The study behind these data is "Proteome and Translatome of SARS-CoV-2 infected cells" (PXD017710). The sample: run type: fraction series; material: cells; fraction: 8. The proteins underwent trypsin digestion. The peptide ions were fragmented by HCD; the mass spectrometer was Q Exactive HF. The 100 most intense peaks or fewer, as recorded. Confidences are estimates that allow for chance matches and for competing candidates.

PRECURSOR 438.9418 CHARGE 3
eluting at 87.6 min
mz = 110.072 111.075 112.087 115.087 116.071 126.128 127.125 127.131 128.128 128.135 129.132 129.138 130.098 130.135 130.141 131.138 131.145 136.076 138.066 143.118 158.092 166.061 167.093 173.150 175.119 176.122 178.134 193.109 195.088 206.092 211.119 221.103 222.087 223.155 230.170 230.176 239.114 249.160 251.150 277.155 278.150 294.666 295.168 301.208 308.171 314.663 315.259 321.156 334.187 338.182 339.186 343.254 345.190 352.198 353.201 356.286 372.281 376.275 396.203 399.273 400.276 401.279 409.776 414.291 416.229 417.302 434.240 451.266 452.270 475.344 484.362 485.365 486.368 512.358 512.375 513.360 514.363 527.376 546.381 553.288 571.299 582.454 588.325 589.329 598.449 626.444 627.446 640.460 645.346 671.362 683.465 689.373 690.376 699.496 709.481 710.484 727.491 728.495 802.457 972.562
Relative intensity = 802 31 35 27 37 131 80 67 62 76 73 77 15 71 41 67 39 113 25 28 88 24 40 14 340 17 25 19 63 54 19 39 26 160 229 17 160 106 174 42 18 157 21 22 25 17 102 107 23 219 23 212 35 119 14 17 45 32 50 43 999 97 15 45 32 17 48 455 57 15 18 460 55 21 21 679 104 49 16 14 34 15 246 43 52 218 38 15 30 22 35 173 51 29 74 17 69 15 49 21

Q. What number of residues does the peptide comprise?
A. Peptide length = 9 residues.

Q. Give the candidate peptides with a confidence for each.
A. [TMT6plex]-LGILTHLYR (99%)

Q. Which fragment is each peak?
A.
- 175.119: y1+
- 338.182: y2+
- 451.266: y3+
- 588.325: y4+
- 294.666: y4++
- 689.373: y5+
- 345.190: y5++
- 802.457: y6+
- 972.562: y8+
- 343.254: b1+
- 400.276: b2+
- 513.360: b3+
- 626.444: b4+
- 727.491: b5+
- 158.092: y1-NH3+
- 321.156: y2-NH3+
- 434.240: y3-NH3+
- 571.299: y4-NH3+
- 671.362: y5-H2O+
- 709.481: b5-H2O+
- 315.259: a1+
- 372.281: a2+
- 485.365: a3+
- 598.449: a4+
- 699.496: a5+
- 211.119: internal TH-CO
- 221.103: internal TH-H2O
- 223.155: internal HL-CO
- 239.114: internal TH
- 249.160: internal LY-CO
- 251.150: internal HL
- 277.155: internal LY
- 334.187: internal LTH-H2O
- 352.198: internal LTH
- 110.072: Imm-H
- 112.087: Imm-R-NH3
- 136.076: Imm-Y
- 230.170: whole tag
- 126.128: tag reporter
- 127.125: tag reporter
- 127.131: tag reporter
- 128.128: tag reporter
- 128.135: tag reporter
- 129.132: tag reporter
- 129.138: tag reporter
- 130.135: tag reporter
- 130.141: tag reporter
- 131.138: tag reporter
- 131.145: tag reporter
- 111.075: Imm-H isotope
- 176.122: y1+ isotope
- 295.168: y4++ isotope
- 339.186: y2+ isotope
- 353.201: internal LTH isotope
- 401.279: b2+ isotope
- 452.270: y3+ isotope
- 486.368: a3+ isotope
- 514.363: b3+ isotope
- 589.329: y4+ isotope
- 627.446: b4+ isotope
- 690.376: y5+ isotope
- 710.484: b5-H2O+ isotope
- 728.495: b5+ isotope

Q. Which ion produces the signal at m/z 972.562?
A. The peak at m/z 972.562 is y8+: the last 8 residues (GILTHLYR), charge 1+.

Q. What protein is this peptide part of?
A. N-acetyl-D-glucosamine kinase (NAGK, Q9UJ70), residues 198 to 206.

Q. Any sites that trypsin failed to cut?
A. Missed sites: 0.